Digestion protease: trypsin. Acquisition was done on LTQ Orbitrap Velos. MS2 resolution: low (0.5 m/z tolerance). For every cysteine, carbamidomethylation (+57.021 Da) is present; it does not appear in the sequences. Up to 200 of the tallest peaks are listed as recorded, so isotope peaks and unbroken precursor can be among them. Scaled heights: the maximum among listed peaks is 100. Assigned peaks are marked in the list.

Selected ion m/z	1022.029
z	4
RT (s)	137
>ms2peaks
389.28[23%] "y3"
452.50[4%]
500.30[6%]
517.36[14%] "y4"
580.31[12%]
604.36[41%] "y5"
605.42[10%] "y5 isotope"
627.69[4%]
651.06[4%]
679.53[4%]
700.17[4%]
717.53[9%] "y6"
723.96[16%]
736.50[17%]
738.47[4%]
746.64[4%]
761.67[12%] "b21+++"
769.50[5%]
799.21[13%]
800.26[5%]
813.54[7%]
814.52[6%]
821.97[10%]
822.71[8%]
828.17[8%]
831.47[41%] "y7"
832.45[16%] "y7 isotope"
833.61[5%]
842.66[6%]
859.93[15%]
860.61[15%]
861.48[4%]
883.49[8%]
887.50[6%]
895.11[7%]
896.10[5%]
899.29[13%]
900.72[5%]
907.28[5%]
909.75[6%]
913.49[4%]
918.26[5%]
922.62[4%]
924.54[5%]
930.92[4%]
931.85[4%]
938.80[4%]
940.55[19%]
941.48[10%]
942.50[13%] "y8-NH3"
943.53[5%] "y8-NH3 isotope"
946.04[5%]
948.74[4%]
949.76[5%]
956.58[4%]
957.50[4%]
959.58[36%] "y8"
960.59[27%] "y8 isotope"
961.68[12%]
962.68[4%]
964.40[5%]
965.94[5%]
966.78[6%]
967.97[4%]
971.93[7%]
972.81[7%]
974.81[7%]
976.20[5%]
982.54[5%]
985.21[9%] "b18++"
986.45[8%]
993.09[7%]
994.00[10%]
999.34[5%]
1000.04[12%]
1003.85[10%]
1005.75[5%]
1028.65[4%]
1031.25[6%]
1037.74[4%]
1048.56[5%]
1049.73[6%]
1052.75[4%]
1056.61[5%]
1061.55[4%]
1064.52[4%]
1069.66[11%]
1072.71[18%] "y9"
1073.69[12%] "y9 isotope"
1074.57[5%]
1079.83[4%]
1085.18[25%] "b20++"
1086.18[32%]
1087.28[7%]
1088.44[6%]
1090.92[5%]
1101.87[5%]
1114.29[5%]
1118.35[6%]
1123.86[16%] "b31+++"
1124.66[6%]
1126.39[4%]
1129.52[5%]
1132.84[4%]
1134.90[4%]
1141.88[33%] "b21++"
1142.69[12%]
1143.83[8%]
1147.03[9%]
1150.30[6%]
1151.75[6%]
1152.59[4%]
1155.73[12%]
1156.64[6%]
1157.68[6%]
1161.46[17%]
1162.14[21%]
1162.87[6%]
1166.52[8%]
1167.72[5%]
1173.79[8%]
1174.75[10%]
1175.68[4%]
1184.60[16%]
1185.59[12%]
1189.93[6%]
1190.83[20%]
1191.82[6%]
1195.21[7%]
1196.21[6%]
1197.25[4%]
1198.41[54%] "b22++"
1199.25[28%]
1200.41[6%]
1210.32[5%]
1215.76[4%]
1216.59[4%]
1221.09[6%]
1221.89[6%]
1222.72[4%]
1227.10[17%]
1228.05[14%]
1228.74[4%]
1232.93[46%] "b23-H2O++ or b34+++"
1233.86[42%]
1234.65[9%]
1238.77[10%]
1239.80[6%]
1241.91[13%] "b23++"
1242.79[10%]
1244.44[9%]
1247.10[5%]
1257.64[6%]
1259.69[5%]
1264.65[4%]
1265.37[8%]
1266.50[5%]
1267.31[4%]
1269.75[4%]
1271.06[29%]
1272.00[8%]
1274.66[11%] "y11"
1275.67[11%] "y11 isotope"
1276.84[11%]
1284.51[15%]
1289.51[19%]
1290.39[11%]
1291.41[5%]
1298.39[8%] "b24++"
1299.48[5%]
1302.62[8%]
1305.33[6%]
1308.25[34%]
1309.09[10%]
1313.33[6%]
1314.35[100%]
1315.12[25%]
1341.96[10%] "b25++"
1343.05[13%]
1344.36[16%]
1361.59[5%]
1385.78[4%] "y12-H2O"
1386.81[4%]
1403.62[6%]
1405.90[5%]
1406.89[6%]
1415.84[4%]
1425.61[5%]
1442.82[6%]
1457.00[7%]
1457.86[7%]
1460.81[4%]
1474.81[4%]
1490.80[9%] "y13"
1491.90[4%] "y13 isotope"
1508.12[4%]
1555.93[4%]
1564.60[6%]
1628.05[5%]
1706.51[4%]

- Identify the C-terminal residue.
  Lysine, K.

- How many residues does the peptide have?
  The peptide is 37 residues long.

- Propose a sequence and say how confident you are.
    LSACHNVLFTGHQAFLTAEALISISETTLQNLSQLEK (confidence 99%)

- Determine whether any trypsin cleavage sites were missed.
  Zero.

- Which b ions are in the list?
  b18, b20, b21, b22, b23, b24, b25 and b31.